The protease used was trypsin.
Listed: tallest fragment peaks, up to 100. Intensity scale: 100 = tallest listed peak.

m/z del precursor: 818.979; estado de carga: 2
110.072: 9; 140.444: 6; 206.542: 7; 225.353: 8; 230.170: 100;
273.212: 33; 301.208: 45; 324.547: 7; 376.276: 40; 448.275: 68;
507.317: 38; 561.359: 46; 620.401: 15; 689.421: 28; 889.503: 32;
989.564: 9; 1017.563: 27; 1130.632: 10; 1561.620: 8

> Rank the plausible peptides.
(+229.16)-AFLQEAQIMK(+229.16)
Chance of being right: 99%

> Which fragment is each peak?
- 376.276: y1
- 507.317: y2
- 620.401: y3
- 301.208: b1
- 448.275: b2
- 561.359: b3
- 689.421: b4
- 889.503: b6
- 1017.563: b7
- 1130.632: b8
- 273.212: a1
- 989.564: a7
- 230.170: intact tag

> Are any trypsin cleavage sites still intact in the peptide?
Missed sites: 0.

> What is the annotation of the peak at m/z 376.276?
Ion y1 is the peak at m/z 376.276: the last residue (K), charge 1+.